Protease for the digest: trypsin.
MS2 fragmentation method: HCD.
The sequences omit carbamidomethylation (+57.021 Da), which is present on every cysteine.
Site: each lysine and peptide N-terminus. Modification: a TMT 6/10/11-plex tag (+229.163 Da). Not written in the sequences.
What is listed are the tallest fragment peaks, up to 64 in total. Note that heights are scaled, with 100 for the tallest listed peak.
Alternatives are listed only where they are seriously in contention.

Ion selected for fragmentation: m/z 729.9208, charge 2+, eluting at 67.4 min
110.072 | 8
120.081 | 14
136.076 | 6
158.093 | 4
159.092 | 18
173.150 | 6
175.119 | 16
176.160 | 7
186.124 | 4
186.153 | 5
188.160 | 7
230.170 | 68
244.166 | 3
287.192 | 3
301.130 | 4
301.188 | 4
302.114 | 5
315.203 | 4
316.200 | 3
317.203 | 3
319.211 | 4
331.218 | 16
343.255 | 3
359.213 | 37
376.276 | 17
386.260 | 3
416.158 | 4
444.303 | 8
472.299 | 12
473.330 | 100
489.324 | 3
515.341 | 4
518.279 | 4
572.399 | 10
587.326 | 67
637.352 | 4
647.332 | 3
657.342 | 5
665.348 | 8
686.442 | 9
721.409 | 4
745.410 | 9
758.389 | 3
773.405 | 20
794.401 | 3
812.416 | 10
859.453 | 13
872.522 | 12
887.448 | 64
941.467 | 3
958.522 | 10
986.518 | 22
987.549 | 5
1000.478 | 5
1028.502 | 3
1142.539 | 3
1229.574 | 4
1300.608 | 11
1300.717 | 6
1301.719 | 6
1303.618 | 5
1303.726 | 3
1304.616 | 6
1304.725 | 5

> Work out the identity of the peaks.
376.276 y1+ +K
473.330 y2+ +P
572.399 y3+ +V
686.442 y4+ +N
872.522 y5+ +W
987.549 y6+ +D
359.213 b1+ +E
472.299 b2+ +I
587.326 b3+ +D
773.405 b4+ +W
887.448 b5+ +N
986.518 b6+ +V
331.218 a1+
444.303 a2+
745.410 a4+
859.453 a5+
958.522 a6+
721.409 parent-NH3++
301.130 internal WN
302.114 internal DW
416.158 internal DWN
159.092 immonium W
230.170 intact tag

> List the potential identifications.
{"EIDWNVPK": "secure, 99%"}

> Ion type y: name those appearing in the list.
y1, y2, y3, y4, y5 and y6.